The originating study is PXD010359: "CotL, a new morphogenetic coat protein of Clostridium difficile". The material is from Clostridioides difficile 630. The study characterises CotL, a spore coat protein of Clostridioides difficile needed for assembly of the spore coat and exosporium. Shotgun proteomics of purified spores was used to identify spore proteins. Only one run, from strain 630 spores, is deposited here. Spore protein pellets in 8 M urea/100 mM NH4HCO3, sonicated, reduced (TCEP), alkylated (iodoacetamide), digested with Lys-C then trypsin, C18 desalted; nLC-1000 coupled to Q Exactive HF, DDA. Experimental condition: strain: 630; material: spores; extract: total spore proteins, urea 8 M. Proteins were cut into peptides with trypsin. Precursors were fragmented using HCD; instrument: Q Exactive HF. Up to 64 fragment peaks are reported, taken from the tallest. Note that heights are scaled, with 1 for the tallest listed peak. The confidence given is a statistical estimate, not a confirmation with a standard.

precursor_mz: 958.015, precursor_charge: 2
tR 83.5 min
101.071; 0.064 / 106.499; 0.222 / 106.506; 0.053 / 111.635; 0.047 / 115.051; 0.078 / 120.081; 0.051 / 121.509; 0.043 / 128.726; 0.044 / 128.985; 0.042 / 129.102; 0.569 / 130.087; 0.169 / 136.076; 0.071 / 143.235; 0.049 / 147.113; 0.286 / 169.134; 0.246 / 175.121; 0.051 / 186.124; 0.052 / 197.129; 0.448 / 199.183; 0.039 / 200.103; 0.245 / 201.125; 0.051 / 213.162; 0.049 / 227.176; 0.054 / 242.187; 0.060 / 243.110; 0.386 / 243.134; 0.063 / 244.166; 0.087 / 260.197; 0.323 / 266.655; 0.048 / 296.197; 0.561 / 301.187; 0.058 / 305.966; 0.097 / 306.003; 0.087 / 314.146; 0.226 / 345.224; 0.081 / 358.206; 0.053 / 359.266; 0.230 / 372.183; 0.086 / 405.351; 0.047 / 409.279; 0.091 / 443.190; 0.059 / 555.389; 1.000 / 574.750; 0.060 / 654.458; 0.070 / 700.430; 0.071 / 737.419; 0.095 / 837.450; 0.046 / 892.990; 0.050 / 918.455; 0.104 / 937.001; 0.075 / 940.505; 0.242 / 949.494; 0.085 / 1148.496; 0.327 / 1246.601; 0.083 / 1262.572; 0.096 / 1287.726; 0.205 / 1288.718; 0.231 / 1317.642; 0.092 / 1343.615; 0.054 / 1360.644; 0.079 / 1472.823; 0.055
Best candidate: (carb)-AQAEGKFDEEIVPVVIK, probability 85%
Calculated monoisotopic mass: 1914.0098 Da
Share of listed intensity explained: 69%
Source protein: Acetyl-CoA acetyltransferase (thlA, Q18AR0)
Location: 189-205
Protein's organism: Clostridioides difficile
Observed mass: 1914.015 Da
Assignments: y5 = 555.389, y1-18 = 129.102, internal VPV = 296.197, internal VP = 197.129, b2 = 243.110, b10 = 1148.496, y2 = 260.197, y1 = 147.113, internal VP-28 = 169.134, internal QA = 200.103, y3 = 359.266, b3 = 314.146, y11 = 1287.726, y1-17 = 130.087, parent-17^2 = 949.494, b12 = 1360.644, b1 = 115.051, y6 = 654.458, imm(Q) = 101.071, internal EI = 243.134, y2-18 = 242.187, b10^2 = 574.750, b4 = 443.190, b12-17 = 1343.615, internal GK = 186.124, imm(F) = 120.081, internal IV = 213.162